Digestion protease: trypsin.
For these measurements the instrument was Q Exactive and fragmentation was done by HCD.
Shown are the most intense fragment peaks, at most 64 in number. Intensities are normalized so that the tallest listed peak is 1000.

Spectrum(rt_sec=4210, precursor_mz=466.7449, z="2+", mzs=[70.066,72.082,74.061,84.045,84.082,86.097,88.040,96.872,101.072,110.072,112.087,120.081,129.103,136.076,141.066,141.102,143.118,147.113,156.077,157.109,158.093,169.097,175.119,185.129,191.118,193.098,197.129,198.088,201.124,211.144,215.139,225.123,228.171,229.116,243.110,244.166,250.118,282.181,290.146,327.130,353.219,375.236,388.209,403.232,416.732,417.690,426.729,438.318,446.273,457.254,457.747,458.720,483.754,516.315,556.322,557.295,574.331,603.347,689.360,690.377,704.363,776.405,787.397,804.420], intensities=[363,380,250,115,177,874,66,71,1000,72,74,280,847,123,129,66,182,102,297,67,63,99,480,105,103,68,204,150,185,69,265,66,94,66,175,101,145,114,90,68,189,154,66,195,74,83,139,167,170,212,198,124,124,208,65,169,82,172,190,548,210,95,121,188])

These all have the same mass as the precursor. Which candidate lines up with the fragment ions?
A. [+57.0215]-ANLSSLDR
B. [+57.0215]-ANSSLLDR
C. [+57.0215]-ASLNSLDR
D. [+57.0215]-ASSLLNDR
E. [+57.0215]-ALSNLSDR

Candidate B. Per candidate, the matched b and y ions number 6 for A, 8 for B, 4 for C, 3 for D and 3 for E.

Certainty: 0.85
Ion assignments:
y(1)+: 175.119
y(2)+: 290.146
y(3)+: 403.232
y(4)+: 516.315
y(5)+: 603.347
y(6)+: 690.377
y(7)+: 804.420
b(2)+: 243.110
y(1)-H2O+: 157.109
y(1)-NH3+: 158.093
y(7)-NH3+: 787.397
a(1)+: 101.072
immonium L/I: 86.097
immonium D: 88.040
immonium R-NH3: 112.087